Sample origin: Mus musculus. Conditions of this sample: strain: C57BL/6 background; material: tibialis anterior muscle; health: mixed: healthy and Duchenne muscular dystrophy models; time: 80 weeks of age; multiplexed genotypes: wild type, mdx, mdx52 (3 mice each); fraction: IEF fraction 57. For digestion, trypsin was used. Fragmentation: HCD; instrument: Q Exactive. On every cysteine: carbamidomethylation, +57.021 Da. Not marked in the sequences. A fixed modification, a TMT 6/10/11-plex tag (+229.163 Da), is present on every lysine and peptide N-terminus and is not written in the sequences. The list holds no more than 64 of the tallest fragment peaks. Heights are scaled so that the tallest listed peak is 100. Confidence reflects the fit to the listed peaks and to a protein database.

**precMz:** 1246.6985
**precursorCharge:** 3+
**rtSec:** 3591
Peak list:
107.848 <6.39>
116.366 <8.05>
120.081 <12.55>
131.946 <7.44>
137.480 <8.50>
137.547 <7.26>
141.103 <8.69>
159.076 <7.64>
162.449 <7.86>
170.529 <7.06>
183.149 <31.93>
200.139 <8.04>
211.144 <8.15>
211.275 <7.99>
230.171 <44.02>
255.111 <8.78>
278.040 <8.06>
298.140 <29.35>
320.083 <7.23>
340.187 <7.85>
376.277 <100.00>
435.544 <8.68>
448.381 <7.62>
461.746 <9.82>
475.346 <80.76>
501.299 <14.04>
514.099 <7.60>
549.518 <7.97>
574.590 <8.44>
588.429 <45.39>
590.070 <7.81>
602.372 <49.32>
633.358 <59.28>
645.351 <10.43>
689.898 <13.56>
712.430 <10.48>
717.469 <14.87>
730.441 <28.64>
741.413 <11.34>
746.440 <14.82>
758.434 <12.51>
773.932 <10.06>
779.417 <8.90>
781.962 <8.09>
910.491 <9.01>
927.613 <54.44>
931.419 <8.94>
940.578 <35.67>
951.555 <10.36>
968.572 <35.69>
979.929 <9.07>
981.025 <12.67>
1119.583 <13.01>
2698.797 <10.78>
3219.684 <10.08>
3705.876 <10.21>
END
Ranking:
* RDGSIPLPAEILAGGCAGGSQVIFTNPLEIVK: probable, 90%
Modified residues: only the fixed ones | Elemental formula: C161[13C]8H279N41[15N]2O49S | Theoretical neutral mass: 3737.0592 Da | Cleavages seen: 14 of 31 | From protein: Electrogenic aspartate/glutamate antiporter SLC25A12, mitochondrial (Slc25a12, Q8BH59) | Organism: Mus musculus | Precursor neutral mass: 3737.074 Da | Residues the ladder does not order: R1-D2, G3-S4, P6-L7, P8-E10, G14-C16, A17-N26, P27-L28
Ion assignments: 376.277 y_1+ | 475.346 y_2+ | 588.429 y_3+ | 717.469 y_4+ | 927.613 y_6+ | 951.555 y_16++ | 501.299 b_2+ | 645.351 b_4+ | 758.434 b_5+ | 968.572 b_7+ | 633.358 b_10++ | 689.898 b_11++ | 746.440 b_12++ | 781.962 b_13++ | 741.413 b_5-NH3+ | 910.491 b_16-NH3++ | 730.441 a_5+ | 940.578 a_7+ | 183.149 IP-CO internal | 211.144 IP internal | 298.140 PAE internal | 340.187 PLE internal | 120.081 immonium F | 230.171 whole tag